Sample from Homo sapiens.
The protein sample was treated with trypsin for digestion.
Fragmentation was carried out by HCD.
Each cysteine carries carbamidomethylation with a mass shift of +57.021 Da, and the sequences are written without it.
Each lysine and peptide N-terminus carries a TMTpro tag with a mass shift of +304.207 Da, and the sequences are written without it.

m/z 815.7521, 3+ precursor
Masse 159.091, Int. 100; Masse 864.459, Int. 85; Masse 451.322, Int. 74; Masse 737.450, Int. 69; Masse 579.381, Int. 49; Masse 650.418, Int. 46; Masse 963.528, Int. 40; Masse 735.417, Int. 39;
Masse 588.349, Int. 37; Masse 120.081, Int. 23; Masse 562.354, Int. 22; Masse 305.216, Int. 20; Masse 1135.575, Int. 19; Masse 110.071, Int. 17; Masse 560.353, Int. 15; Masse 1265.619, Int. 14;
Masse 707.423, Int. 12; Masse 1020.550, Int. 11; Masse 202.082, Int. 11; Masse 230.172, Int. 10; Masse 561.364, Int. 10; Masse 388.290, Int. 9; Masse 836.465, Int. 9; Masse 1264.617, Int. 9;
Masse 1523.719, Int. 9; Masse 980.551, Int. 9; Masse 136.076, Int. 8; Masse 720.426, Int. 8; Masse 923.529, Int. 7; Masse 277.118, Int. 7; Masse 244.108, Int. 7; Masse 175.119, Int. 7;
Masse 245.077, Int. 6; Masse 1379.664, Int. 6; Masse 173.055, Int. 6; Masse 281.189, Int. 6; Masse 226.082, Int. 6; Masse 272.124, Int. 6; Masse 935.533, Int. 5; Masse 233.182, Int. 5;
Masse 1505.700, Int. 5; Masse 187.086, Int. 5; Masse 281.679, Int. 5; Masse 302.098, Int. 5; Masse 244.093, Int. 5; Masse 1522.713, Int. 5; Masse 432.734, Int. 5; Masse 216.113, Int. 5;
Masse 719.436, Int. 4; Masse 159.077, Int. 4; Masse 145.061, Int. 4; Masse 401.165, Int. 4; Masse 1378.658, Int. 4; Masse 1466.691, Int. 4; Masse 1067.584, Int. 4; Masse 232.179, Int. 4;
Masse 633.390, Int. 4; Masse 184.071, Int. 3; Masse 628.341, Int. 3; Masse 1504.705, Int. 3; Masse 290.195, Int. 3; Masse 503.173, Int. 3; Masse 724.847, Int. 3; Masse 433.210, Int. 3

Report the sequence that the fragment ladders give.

Charge 3+ and m/z 815.7521 put the neutral mass of the precursor at 2444.234 Da.

Reading from the C-terminal end, the y series starts at water plus a proton (19.018):
y1 451.322: +432.304 = K(+304.21)
y2 579.381: +128.059 = Q
y3 650.418: +71.037 = A
y4 737.450: +87.032 = S
y5 923.529: +186.079 = W
y6 980.551: +57.022 = G
y7 1067.584: +87.033 = S
Gap from the last y ion to MH+: 1377.66 = a gap that this step does not resolve

b ladder from the N-terminus, baseline proton = 1.007:
b2 588.349: +587.342 = perhaps P + W, after taking off the terminal +304.21 (order unknown)
b3 735.417: +147.068 = F
b4 864.459: +129.042 = E
b5 963.528: +99.069 = V
b6 1020.550: +57.022 = G
b7 1135.575: +115.025 = D
b8 1264.617: +129.042 = E
b9 1378.658: +114.041 = N
b11 1522.713: +144.055 = perhaps G + S (order unknown)

What the steps support is <gap 587.342>FEVGDENSGWSAQK; they leave the rest open.

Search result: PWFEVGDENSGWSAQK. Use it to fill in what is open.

[TMTpro]-PW accounts for the 587.342 gap (calc. 587.339).
Total: 2444.226 Da calculated, 2444.234 Da from the precursor.

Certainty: firm
What each peak is: 451.32 = y1, 579.38 = y2, 290.20 = y2(2+), 650.42 = y3, 737.45 = y4, 923.53 = y5, 980.55 = y6, 1067.58 = y7, 588.35 = b2, 735.42 = b3, 864.46 = b4, 963.53 = b5, 1020.55 = b6, 1135.58 = b7, 1264.62 = b8, 1378.66 = b9, 1522.71 = b11, 562.35 = y2-NH3, 281.68 = y2-NH3(2+), 633.39 = y3-NH3, 719.44 = y4-H2O, 720.43 = y4-NH3, 1504.71 = b11-H2O, 1505.70 = b11-NH3, 560.35 = a2, 707.42 = a3, 836.47 = a4, 935.53 = a5, 145.06 = internal SG, 159.08 = internal SA, 173.06 = internal GD, 184.07 = internal NS-H2O, 202.08 = internal NS, 216.11 = internal GW-CO, 226.08 = internal EN-H2O, 244.09 = internal EN, 244.11 = internal GW, 245.08 = internal DE, 272.12 = internal VGD, 277.12 = internal FE, 302.10 = internal GDE, 401.17 = internal EVGD, 433.21 = internal FEVG, 120.08 = immonium F, 159.09 = immonium W, 305.22 = intact tag, 1265.62 = b8+i, 1379.66 = b9+i